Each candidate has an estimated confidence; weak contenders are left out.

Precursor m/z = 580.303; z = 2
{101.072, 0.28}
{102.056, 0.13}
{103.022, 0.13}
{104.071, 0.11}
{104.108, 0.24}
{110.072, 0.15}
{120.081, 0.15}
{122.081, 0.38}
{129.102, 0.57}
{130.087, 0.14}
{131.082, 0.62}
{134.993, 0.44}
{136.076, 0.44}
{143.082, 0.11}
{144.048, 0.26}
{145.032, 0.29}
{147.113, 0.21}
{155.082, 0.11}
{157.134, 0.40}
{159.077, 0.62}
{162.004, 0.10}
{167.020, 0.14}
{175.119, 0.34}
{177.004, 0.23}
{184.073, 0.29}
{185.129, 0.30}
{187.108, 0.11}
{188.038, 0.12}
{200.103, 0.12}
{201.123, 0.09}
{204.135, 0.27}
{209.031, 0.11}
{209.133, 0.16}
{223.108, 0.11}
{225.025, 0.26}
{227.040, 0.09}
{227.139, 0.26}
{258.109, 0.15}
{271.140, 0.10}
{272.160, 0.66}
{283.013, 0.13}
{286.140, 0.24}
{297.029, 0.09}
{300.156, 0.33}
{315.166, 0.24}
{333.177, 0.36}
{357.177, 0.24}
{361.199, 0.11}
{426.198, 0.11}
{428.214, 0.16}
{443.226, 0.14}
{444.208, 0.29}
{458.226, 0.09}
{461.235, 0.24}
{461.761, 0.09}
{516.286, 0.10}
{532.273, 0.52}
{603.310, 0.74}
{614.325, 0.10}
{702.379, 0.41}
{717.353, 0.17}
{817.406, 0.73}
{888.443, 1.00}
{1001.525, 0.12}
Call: SAIADVAAQEGK (99%)
Chemical formula: C48H82N14O19
Calculated monoisotopic mass: 1158.5881 Da
Residues whose order the peaks leave open: S1-A2
Fragment ions: {"imm. Q": 101.07, "imm. E": 102.06, "y1-H2O": 129.10, "y1-NH3": 130.09, "a2": 131.08, "int(AA)": 143.08, "y1": 147.11, "int(AI-CO)": 157.13, "b2": 159.08, "int(AI)": 185.13, "y2-NH3": 187.11, "int(AQ)": 200.10, "y2": 204.14, "int(QE)": 258.11, "int(AAQ)": 271.14, "b3": 272.16, "int(ADV)": 286.14, "int(IAD)": 300.16, "y3-H2O": 315.17, "y3": 333.18, "int(ADVA)": 357.18, "y4-H2O": 443.23, "y4-NH3": 444.21, "b5": 458.23, "y4": 461.24, "y5": 532.27, "y6": 603.31, "y7": 702.38, "y8": 817.41, "y9": 888.44, "y10": 1001.53}

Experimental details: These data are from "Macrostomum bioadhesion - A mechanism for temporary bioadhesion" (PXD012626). The sample derives from Macrostomum lignano. Sample conditions: strain: DV1. Proteins were subjected to digestion with trypsin. The fragmentation method was HCD, and the measurements were made on Q Exactive.